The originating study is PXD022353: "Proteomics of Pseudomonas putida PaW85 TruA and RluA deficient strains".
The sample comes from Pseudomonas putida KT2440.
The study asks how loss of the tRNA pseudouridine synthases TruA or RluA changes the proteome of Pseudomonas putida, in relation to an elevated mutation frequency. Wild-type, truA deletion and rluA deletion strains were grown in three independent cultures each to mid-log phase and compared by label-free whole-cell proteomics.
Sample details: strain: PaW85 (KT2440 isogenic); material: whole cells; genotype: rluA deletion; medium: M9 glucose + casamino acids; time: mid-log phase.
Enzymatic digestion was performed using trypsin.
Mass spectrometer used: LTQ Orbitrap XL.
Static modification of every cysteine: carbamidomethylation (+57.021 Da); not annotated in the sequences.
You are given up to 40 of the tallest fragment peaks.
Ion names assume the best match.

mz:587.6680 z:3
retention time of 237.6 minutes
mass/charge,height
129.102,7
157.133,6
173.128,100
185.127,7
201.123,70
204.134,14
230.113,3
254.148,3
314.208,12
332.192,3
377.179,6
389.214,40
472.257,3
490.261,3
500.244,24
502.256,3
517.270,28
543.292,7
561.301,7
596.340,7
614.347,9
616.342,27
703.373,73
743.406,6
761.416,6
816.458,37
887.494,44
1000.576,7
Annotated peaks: a2 (173.13), y7 (703.37), b2 (201.12), y9 (887.49), y4 (389.21), y8 (816.46), y5 (517.27), y6 (616.34), y5-17 (500.24), y2 (204.13), b3 (314.21), b7 (614.35), y1-18 (129.10), b7-18 (596.34), int. LA (185.13), y10 (1000.58), int. LA-28 (157.13), b8 (761.42), b8-18 (743.41), int. SAAF (377.18), int. ASA (230.11), y3 (332.19)
Top hit: SLLASAAFIALSVQGQGK
Confidence: 0.99
Modifications: none; Chemical formula: C79H133N21O24; Precursor error: -0.6 ppm; Explained intensity: 96%; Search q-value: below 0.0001; From protein: 6-phosphogluconolactonase (pgl, Q88P30); Protein's organism: Pseudomonas putida